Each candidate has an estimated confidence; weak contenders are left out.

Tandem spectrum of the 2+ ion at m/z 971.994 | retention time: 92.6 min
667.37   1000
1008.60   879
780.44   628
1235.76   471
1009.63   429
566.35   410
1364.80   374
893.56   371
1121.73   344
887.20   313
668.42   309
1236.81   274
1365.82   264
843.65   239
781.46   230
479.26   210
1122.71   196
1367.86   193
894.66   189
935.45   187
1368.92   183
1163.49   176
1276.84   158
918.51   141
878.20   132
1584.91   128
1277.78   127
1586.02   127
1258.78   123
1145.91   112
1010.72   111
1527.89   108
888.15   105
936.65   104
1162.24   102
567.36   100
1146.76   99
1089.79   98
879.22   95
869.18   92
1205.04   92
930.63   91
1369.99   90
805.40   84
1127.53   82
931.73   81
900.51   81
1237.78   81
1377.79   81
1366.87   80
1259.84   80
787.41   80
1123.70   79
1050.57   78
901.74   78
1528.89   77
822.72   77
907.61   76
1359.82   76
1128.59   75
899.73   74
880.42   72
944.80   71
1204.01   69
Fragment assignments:
  479.26 y_4
  566.35 y_5 +S
  667.37 y_6 +T
  780.44 y_7 +L
  893.56 y_8 +L
  1008.60 y_9 +D
  1121.73 y_10 +L
  1235.76 y_11 +N
  1364.80 y_12 +E
  1527.89 y_13 +Y
  1584.91 y_14 +G
  843.65 y_15^2 +T
  887.20 y_16^2 +S
  935.45 b_9
  1050.57 b_10 +D
  1163.49 b_11 +L
  1276.84 b_12 +L
  1377.79 b_13 +T
  805.40 b_8-17
  918.51 b_9-17
  1258.78 b_12-18
  1359.82 b_13-18
  907.61 a_9
  567.36 y_5 M+1
  668.42 y_6 M+1
  781.46 y_7 M+1
  894.66 y_8 M+1
  1009.63 y_9 M+1
  1122.71 y_10 M+1
  1236.81 y_11 M+1
  1259.84 b_12-18 M+1
  1277.78 b_12 M+1
  1365.82 y_12 M+1
  1528.89 y_13 M+1
  1586.02 y_14 M+1
Sequences that fit: {"GISTGYENLDLLTSGFQK": 0.99}
PTMs: none
Formula: C86H135N21O30
Share of listed intensity explained: 77%
Backbone bonds with an ion: 13 of 17
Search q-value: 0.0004
Protein: Replicative DNA helicase (dnaC, Q5ZZP3)
Observed mass: 1941.973 Da
Order not shown by the fragments: G1-I2, G15-K18

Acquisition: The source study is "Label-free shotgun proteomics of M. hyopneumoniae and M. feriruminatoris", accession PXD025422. Organisms in this study: Mesomycoplasma hyopneumoniae 232 and Mycoplasma feriruminatoris. Recorded for this sample: strain: 232; material: cells; medium: Hayflick medium without glucose with 0.5% sodium pyruvate; time: 48 h growth. Enzyme: trypsin. MS instrument: LTQ Orbitrap Velos | fragmentation: CID. Low-resolution MS/MS; allow 0.5 m/z on fragment masses.